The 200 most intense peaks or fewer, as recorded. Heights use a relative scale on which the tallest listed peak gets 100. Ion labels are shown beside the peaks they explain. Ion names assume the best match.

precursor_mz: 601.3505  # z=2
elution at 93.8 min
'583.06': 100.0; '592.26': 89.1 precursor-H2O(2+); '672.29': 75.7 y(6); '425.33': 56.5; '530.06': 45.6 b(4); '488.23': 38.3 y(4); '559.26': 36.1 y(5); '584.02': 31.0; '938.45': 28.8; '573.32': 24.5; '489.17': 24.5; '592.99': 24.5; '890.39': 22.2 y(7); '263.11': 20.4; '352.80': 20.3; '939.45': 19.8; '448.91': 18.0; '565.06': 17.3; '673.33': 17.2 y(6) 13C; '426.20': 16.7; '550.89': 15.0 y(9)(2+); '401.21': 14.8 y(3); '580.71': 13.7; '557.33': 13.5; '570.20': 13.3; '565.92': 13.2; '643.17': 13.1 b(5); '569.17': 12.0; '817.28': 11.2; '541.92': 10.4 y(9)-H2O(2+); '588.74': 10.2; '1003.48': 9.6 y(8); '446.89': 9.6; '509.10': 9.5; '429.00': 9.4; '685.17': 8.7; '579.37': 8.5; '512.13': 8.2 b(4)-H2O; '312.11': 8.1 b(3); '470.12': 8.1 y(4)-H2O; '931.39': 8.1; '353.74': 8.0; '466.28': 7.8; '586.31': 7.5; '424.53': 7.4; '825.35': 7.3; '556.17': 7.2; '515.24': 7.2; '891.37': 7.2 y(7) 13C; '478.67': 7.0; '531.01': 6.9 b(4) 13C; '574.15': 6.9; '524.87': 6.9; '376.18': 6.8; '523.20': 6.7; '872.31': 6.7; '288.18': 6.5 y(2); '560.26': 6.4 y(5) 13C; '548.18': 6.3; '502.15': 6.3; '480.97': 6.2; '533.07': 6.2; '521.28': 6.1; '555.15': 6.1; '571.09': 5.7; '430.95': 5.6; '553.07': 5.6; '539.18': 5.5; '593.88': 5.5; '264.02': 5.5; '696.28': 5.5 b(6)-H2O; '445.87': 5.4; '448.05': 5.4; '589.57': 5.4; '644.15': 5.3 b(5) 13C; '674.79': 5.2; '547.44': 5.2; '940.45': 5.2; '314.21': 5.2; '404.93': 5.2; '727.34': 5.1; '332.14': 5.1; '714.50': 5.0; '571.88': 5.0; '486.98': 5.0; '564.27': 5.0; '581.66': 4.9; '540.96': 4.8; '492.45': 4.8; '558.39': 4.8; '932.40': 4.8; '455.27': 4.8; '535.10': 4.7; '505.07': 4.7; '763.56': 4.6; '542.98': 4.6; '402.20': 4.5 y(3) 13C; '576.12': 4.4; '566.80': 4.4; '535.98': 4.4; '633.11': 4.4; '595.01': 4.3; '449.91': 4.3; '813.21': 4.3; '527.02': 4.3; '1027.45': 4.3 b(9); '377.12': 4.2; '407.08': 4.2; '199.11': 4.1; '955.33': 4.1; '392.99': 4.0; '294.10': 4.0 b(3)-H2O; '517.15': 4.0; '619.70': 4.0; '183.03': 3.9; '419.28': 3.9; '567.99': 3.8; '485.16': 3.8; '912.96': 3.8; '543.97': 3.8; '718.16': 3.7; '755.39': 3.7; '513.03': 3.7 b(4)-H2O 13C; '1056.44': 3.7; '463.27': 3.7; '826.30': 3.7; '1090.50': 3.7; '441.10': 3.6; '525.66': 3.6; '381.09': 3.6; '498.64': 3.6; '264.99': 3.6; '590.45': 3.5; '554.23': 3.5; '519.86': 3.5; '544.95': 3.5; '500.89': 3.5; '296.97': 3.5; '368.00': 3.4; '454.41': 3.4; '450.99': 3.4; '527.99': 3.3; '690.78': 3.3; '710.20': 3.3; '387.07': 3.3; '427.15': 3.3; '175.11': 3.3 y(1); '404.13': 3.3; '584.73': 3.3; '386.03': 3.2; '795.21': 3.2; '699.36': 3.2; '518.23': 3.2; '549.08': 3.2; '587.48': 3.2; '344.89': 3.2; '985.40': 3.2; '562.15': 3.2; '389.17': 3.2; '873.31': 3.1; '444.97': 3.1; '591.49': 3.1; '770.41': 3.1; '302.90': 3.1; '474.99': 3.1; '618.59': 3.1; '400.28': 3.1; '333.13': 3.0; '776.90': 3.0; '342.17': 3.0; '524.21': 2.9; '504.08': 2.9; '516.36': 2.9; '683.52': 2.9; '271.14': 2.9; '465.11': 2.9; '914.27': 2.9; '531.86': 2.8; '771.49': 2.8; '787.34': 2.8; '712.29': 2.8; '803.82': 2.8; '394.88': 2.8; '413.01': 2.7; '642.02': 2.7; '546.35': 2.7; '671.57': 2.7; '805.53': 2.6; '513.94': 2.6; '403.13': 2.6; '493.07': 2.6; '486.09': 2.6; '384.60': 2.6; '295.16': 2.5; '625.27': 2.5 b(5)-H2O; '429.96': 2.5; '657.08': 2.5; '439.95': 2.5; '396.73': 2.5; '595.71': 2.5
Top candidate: TPLW(+31.99)LASLIR
Confidence in the match: probable, 90%
PTMs: dioxidation on W4
Formula: C56H92N14O15
Error: -0.2 ppm
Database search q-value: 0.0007
Organism: Escherichia coli
Measured neutral mass: 1200.686 Da

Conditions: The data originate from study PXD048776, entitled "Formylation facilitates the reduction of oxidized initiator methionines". The sample under study is from Escherichia coli. The sample: method: C18 nanoLC, Orbitrap Fusion Lumos, positive mode, DDA CID. Digestion: trypsin. Fragmentation by CID. Low-resolution MS/MS; allow 0.5 m/z on fragment masses.